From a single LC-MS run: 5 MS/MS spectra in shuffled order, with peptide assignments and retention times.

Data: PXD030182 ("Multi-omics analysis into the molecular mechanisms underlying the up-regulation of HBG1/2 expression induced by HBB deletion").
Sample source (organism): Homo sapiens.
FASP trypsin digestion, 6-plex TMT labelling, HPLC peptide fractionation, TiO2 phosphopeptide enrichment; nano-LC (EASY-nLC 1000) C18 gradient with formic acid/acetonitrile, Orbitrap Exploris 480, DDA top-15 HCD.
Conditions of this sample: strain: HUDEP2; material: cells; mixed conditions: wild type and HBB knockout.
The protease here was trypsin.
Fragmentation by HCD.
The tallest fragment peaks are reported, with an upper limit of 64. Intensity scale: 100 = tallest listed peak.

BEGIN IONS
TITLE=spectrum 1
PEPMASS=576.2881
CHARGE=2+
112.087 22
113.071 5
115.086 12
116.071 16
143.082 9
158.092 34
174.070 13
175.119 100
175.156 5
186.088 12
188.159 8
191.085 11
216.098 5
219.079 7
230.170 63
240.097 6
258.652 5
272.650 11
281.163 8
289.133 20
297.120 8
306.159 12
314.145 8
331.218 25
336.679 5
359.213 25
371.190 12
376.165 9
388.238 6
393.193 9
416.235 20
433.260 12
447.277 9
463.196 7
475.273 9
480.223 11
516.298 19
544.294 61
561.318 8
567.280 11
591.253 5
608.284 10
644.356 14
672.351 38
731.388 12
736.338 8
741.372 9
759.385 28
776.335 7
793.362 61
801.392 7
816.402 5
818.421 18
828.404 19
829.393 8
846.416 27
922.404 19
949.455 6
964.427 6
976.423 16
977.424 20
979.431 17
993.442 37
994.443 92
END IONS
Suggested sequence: [+229.1629]-EGQQSSMR
Estimated confidence: high, 99%
Peak identities: 112.087 = imm. R-NH3; 158.092 = y_1-NH3; 175.119 = y_1; 186.088 = GQ internal; 191.085 = SM-CO internal; 216.098 = QS internal; 219.079 = SM internal; 230.170 = cleaved tag; 289.133 = y_2-NH3; 306.159 = y_2; 314.145 = GQQ internal; 331.218 = a_1; 359.213 = b_1; 376.165 = y_3-NH3; 388.238 = a_2; 393.193 = y_3; 416.235 = b_2; 463.196 = y_4-NH3; 480.223 = y_4; 516.298 = a_3; 544.294 = b_3; 567.280 = precursor-H2O++; 591.253 = y_5-NH3; 608.284 = y_5; 644.356 = a_4; 672.351 = b_4; 731.388 = a_5; 736.338 = y_6; 741.372 = b_5-H2O; 759.385 = b_5; 776.335 = y_7-NH3; 793.362 = y_7; 818.421 = a_6; 828.404 = b_6-H2O; 829.393 = b_6-NH3; 846.416 = b_6
Recorded at 16.8 min

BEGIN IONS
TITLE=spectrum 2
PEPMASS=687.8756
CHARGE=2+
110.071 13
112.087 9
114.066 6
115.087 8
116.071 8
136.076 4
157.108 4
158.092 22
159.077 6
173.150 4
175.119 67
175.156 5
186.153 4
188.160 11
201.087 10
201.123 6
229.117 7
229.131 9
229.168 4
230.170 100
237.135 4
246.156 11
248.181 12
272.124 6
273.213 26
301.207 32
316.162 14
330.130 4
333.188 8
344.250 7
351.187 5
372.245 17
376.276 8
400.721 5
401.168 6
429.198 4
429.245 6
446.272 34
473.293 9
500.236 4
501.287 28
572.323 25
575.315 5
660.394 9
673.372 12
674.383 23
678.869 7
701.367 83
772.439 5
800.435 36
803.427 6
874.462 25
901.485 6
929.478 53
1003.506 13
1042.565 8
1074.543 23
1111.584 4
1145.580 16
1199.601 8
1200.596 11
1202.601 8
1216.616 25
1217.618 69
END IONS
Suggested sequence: [+229.1629]-AAEAEVELSAR
Estimated confidence: high, 99%
Peak identities: 112.087 = imm. R-NH3; 157.108 = y_1-H2O; 158.092 = y_1-NH3; 159.077 = SA internal; 175.119 = y_1; 201.087 = AE internal; 201.123 = LS internal; 229.117 = EV internal; 229.131 = y_2-NH3; 230.170 = cleaved tag; 246.156 = y_2; 272.124 = AEA internal; 273.213 = a_1; 301.207 = b_1; 316.162 = y_3-NH3; 330.130 = EAE internal; 333.188 = y_3; 344.250 = a_2; 372.245 = b_2; 401.168 = AEAE internal; 429.198 = EAEV internal; 429.245 = y_4-NH3; 446.272 = y_4; 473.293 = a_3; 501.287 = b_3; 572.323 = b_4; 575.315 = y_5; 673.372 = a_5; 674.383 = y_6; 678.869 = precursor-H2O++; 701.367 = b_5; 772.439 = a_6; 800.435 = b_6; 803.427 = y_7; 874.462 = y_8; 901.485 = a_7; 929.478 = b_7; 1003.506 = y_9; 1042.565 = b_8; 1074.543 = y_10; 1111.584 = b_9-H2O
Recorded at 55.5 min

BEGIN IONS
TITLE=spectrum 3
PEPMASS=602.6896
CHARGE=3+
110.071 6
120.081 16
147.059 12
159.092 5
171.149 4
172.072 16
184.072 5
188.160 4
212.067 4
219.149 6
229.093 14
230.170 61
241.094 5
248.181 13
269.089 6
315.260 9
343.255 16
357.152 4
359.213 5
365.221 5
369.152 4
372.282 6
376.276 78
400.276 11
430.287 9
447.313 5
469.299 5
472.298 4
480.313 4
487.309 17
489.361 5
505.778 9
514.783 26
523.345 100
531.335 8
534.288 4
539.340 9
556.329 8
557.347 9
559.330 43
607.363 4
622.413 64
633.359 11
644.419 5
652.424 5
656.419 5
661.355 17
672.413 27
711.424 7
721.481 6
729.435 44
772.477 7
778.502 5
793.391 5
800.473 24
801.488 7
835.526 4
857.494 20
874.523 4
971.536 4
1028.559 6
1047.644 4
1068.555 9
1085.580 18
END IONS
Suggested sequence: [+229.1629]-ISELGAGNGGVVFK[+229.1629]
Estimated confidence: high, 99%
Peak identities: 120.081 = imm. F; 172.072 = GN internal; 229.093 = GNG internal; 230.170 = cleaved tag; 315.260 = a_1; 343.255 = b_1; 376.276 = y_1; 430.287 = b_2; 523.345 = y_2; 531.335 = a_3; 559.330 = b_3; 622.413 = y_3; 644.419 = a_4; 672.413 = b_4; 711.424 = b_5-H2O; 721.481 = y_4; 729.435 = b_5; 772.477 = a_6; 778.502 = y_5; 800.473 = b_6; 835.526 = y_6; 857.494 = b_7; 971.536 = b_8; 1028.559 = b_9; 1068.555 = b_10-NH3; 1085.580 = b_10
Recorded at 92.6 min

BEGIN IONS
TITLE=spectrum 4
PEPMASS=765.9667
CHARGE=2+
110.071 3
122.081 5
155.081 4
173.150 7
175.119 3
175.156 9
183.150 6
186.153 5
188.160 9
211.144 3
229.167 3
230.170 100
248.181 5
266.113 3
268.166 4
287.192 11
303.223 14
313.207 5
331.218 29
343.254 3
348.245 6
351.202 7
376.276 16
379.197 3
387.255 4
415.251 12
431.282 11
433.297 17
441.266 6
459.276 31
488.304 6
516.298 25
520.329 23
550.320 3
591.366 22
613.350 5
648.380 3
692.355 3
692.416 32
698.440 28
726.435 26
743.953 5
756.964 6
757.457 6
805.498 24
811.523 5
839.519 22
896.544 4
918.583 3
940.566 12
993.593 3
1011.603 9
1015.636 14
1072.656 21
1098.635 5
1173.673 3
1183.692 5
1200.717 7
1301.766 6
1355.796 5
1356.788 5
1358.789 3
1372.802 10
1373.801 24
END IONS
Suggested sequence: [+229.1629]-TQGPILTASGK[+229.1629]
Estimated confidence: high, 99%
Peak identities: 155.081 = GP internal; 183.150 = PI-CO internal; 211.144 = PI internal; 230.170 = cleaved tag; 268.166 = GPI internal; 303.223 = a_1; 331.218 = b_1; 376.276 = y_1; 431.282 = a_2; 433.297 = y_2; 441.266 = b_2-H2O; 459.276 = b_2; 488.304 = a_3; 516.298 = b_3; 520.329 = y_3; 591.366 = y_4; 613.350 = b_4; 692.416 = y_5; 698.440 = a_5; 726.435 = b_5; 756.964 = precursor-H2O++; 757.457 = precursor-NH3++; 805.498 = y_6; 811.523 = a_6; 839.519 = b_6; 918.583 = y_7; 940.566 = b_7; 993.593 = b_8-H2O; 1011.603 = b_8; 1015.636 = y_8; 1072.656 = y_9; 1098.635 = b_9; 1183.692 = y_10-NH3; 1200.717 = y_10
Recorded at 62.0 min

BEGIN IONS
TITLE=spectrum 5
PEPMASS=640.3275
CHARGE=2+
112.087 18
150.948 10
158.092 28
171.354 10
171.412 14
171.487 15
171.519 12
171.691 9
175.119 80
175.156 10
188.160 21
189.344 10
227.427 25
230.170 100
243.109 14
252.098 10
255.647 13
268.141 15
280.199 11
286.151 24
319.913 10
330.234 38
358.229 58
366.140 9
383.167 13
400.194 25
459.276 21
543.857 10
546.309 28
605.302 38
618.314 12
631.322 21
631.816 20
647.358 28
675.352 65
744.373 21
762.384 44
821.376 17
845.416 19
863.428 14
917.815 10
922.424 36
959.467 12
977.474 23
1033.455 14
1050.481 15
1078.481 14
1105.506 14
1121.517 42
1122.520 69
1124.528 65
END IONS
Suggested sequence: [+229.1629]-QTSESTNQR
Estimated confidence: high, 99%
Peak identities: 112.087 = imm. R-NH3; 158.092 = y_1-NH3; 175.119 = y_1; 230.170 = cleaved tag; 243.109 = NQ internal; 286.151 = y_2-NH3; 330.234 = a_1; 358.229 = b_1; 400.194 = y_3-NH3; 459.276 = b_2; 546.309 = b_3; 605.302 = y_5; 631.322 = precursor-H2O++; 631.816 = precursor-NH3++; 647.358 = a_4; 675.352 = b_4; 744.373 = b_5-H2O; 762.384 = b_5; 821.376 = y_7; 845.416 = b_6-H2O; 863.428 = b_6; 922.424 = y_8; 959.467 = b_7-H2O; 977.474 = b_7
Recorded at 13.0 min